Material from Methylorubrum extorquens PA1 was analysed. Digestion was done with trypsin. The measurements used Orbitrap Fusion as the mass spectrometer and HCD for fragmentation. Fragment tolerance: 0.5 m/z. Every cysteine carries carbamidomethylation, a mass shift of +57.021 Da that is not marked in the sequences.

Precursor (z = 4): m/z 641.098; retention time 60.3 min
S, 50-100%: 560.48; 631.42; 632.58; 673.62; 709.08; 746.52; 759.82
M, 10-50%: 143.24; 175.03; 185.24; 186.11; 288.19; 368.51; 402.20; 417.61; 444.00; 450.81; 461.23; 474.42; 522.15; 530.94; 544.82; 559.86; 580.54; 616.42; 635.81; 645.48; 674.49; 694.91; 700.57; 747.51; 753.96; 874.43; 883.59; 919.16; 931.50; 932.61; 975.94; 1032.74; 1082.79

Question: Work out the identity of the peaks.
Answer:
mz,ion
175.03,y1
461.23,y4
560.48,y5
631.42,y6
746.52,y7
874.43,y8
931.50,y9
143.24,b2
368.51,b7(2+)
474.42,b9(2+)
530.94,b10(2+)
580.54,b11(2+)
673.62,b13(2+)
709.08,b14(2+)
1032.74,y10 or a10
747.51,y7 isotope
932.61,y9 isotope

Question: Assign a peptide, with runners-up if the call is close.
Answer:
- AATKPHEVLLVADALTGQDAVNTAR (prob. 99%)

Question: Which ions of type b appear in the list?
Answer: b2, b7, b9, b10, b11, b13 and b14.

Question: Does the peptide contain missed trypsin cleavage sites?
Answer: None.

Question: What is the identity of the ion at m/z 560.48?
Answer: The peak at m/z 560.48 belongs to y5, i.e. the last 5 residues (VNTAR), charge 1+.